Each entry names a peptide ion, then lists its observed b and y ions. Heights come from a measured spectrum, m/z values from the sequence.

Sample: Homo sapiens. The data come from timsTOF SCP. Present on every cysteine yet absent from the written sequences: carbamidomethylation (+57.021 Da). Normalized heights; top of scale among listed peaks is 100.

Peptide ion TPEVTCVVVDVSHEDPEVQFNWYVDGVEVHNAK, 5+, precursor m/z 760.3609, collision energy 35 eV
328.150 87 b3
332.193 48 y3
427.219 60 b4
427.230 74 y8^2
469.252 69 y4
534.278 47 y10^2
568.320 62 y5
688.297 32 b6
697.363 21 y6
708.849 60 y12^2
787.365 49 b7
796.431 32 y7
834.383 68 b15^2
853.453 58 y8
886.434 60 b8
968.480 47 y9
996.965 100 b18^2
1067.548 36 y10
1416.691 34 y12
1423.689 9 b13

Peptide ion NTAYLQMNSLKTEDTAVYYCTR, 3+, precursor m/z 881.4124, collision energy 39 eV
287.135 37 b3
450.198 36 b4
563.282 64 b5
691.341 15 b6
747.867 33 b13^2
810.390 100 y13^2
976.448 64 y16^2
1097.019 25 y18^2
1178.551 44 y19^2
1214.070 15 y20^2

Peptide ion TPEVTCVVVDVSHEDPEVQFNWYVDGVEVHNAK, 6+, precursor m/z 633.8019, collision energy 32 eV
328.150 53 b3
398.719 100 y7^2
427.219 87 b4
427.230 86 y8^2
469.252 92 y4
484.743 70 y9^2
528.266 60 b5
568.320 52 y5
688.297 47 b6
697.363 66 y6
765.870 9 y13^2
787.365 99 b7
796.431 53 y7
839.405 42 y14^2
853.453 10 y8
968.480 40 y9
1230.611 26 y11

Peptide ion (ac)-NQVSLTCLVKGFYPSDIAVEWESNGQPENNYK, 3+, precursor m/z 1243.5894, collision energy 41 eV
424.219 36 y3
538.262 42 y4
764.357 59 y6
882.895 100 y15^2
949.437 46 y8
1150.512 52 y10
1170.524 42 y20^2
1279.555 11 y11
1465.634 8 y12

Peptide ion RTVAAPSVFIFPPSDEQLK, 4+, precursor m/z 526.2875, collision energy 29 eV
260.197 15 y2
298.679 37 b6^2
357.224 31 b3
408.709 39 y7^2
428.262 28 b4
457.235 100 y8^2
499.299 38 b5
517.298 29 y4
521.806 38 b10^2
632.325 7 y5
683.383 22 b7
692.393 23 b13^2
719.357 39 y6
782.452 20 b8
816.410 43 y7
913.463 17 y8
929.520 4 b9
1042.604 23 b10
1060.531 8 y9

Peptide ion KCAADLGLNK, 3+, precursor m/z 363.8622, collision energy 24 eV
330.163 71 b6^2
374.240 35 y3
431.207 55 b4
431.261 25 y4
544.345 18 y5
546.234 100 b5

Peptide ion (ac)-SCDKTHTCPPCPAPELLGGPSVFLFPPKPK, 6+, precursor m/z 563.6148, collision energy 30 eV
244.166 51 y2
357.221 54 y6^2
469.313 44 y4
565.224 100 b9^2
566.366 87 y5
685.895 28 y13^2
693.765 38 b11^2
713.434 37 y6
826.519 36 y7
973.587 29 y8
1032.387 31 b8
1256.740 39 y11

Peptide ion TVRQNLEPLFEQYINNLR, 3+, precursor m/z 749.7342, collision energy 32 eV
357.224 89 b3
402.246 48 y3
460.751 32 y7^2
469.756 72 b8^2
516.289 50 y4
525.272 96 y8^2
599.326 41 b5
599.833 9 b10^2
629.373 59 y5
664.354 79 b11^2
703.875 44 y11^2
712.410 49 b6
792.436 67 y6
809.915 100 b13^2
841.453 27 b7
920.495 45 y7
1037.042 34 b17^2
1049.537 49 y8
1051.589 25 b9
1406.743 50 y11

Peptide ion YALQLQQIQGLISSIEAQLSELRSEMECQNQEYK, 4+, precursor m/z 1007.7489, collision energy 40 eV
235.108 67 b2
589.334 44 b5
845.452 78 b7
958.536 72 b8
1022.459 87 y16^2
1086.488 78 y17^2
1122.007 100 y18^2
1186.528 92 y19^2
1330.102 44 y22^2

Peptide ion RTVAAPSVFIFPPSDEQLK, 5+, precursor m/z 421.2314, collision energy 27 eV
258.156 51 b2
357.224 100 b3
428.262 58 b4
457.235 63 y8^2
499.299 43 b5
517.298 29 y4
632.325 40 y5
683.383 27 b7
719.357 30 y6
782.452 19 b8
816.410 44 y7
913.463 37 y8
929.520 6 b9

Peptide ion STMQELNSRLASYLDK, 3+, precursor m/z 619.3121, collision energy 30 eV
320.127 41 b3
625.319 40 y5
640.354 42 y11^2
704.875 100 y12^2
768.904 68 y13^2
834.425 58 y14^2